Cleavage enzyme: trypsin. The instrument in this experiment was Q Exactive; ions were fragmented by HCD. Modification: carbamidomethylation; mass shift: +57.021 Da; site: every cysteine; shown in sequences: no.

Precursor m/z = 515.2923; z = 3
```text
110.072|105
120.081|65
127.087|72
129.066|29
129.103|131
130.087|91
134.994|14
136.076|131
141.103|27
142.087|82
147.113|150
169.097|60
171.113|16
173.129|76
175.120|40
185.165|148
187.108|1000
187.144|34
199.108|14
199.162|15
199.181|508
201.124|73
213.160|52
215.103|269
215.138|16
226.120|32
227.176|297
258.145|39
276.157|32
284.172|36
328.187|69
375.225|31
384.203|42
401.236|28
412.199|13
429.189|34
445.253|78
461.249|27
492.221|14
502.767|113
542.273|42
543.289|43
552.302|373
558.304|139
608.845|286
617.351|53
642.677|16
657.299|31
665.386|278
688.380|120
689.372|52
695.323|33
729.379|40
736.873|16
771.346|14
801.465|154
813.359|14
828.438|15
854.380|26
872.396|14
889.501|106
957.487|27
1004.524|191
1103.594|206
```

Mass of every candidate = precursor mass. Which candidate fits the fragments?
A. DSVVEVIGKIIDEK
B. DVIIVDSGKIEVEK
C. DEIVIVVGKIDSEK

Option B, DVIIVDSGKIEVEK. Looking at matched b and y ions, we get 3 for A, 14 for B and 2 for C.

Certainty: 0.99
Ion assignments: y(1)-H2O = 129.103, y(1)-NH3 = 130.087, y(1) = 147.113, int(VI-CO) = 185.165, a(2) = 187.108, int(II-CO) = 199.181, int(VI) = 213.160, b(2) = 215.103, int(II) = 227.176, y(2)-H2O = 258.145, y(2) = 276.157, b(3) = 328.187, y(3) = 375.225, y(8)++ = 445.253, y(9)++ = 502.767, y(10)++ = 552.302, y(11)++ = 608.845, y(5) = 617.351, y(12)++ = 665.386, y(8) = 889.501, y(9) = 1004.524, y(10) = 1103.594